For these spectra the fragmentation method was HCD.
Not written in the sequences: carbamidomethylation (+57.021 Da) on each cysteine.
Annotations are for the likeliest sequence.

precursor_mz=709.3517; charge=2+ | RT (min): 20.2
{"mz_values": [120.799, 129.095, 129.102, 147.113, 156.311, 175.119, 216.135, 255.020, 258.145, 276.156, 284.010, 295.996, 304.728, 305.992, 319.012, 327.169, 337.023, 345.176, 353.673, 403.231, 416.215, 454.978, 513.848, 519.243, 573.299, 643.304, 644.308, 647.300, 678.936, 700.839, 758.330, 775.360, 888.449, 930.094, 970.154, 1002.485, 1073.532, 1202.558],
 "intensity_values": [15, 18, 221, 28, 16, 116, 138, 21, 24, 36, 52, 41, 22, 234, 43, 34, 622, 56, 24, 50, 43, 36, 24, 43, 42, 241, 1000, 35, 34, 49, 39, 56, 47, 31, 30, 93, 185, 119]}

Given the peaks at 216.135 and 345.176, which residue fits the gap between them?
The gap comes to 129.041. The residue that fits is glutamate (E), residue mass 129.043.

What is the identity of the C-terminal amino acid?
Lysine, written K.

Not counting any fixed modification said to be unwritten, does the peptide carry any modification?
No, nothing to report.

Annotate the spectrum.
147.11: y1 +K, 276.16: y2 +E, 519.24: y4 +NE, 647.30: y5 +Q, 775.36: y6 +Q, 888.45: y7 +L, 1002.49: y8 +N, 1073.53: y9 +A, 1202.56: y10 +E, 216.14: b2 +SK, 345.18: b3 +E, 416.22: b4 +A, 129.10: y1-H2O, 258.15: y2-H2O, 758.33: y6-NH3, 327.17: b3-H2O, 700.84: precursor-NH3++

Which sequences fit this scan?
{"SKEANLQQNEEK": 0.99}

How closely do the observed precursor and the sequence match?
Calculated m/z 709.3495 implies an error of +3.1 ppm.

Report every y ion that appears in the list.
y1, y2, y4, y5, y6, y7, y8, y9 and y10.

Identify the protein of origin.
Serine/threonine-protein phosphatase 4 regulatory subunit 2 (PPP4R2, Q9NY27), residues 199 to 210.